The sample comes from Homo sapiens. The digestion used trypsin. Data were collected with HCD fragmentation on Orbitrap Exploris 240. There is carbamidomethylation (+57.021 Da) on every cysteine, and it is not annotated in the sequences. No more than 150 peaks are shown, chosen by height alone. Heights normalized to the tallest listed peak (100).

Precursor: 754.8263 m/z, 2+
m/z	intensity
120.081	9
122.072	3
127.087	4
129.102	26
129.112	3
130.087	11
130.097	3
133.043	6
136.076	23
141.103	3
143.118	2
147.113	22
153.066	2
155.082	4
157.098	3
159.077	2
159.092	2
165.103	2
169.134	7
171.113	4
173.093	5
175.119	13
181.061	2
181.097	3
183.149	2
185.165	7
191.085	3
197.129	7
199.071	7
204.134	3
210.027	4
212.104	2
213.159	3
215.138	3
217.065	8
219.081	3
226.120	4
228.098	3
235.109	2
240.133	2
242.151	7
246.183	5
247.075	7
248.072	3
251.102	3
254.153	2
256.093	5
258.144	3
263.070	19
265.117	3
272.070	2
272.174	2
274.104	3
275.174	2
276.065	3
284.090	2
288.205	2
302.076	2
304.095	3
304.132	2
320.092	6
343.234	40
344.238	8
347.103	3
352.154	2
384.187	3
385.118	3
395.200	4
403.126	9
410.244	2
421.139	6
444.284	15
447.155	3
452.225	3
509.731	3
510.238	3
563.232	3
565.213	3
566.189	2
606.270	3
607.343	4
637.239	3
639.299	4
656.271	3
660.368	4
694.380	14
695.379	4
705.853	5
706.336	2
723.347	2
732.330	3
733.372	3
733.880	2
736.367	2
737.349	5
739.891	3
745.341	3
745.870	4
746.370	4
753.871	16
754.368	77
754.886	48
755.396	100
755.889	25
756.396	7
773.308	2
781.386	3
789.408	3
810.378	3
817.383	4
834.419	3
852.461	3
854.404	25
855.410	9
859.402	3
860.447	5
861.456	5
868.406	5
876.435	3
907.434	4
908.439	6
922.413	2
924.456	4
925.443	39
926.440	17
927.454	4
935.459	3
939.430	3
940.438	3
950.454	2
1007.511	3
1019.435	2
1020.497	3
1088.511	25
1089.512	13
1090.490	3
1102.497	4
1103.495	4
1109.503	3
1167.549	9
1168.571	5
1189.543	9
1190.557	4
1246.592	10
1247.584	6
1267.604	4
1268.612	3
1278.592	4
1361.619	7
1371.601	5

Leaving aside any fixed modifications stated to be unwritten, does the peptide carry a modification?
Yes. Mods: oxidation on M1.

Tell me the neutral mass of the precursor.
Taking the proton mass 1.00728 off the m/z and then multiplying by 2 gives 1507.638 Da.

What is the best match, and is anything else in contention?
M[Oxidation]DGTYACSYTPVK (99%)

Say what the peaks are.
147.113 y1
246.183 y2
343.234 y3
444.284 y4
607.343 y5
694.380 y6
854.404 y7
925.443 y8
1088.511 y9
1189.543 y10
1246.592 y11
1361.619 y12
263.070 b2
320.092 b3
421.139 b4
129.102 y1-H2O
130.087 y1-NH3
907.434 y8-H2O
199.071 b2-CH4SO
256.093 b3-CH4SO
302.076 b3-H2O
403.126 b4-H2O
566.189 b5-H2O
637.239 b6-H2O
159.077 internal GT
169.134 internal PV-CO
197.129 internal PV
235.109 internal YA
248.072 internal CS
251.102 internal SY
265.117 internal TY
274.104 internal DGT
352.154 internal SYT
133.043 immonium C(cam)
136.076 immonium Y
344.238 y3 M+1
695.379 y6 M+1
855.410 y7 M+1
926.440 y8 M+1
1089.512 y9 M+1

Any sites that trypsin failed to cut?
The peptide contains none.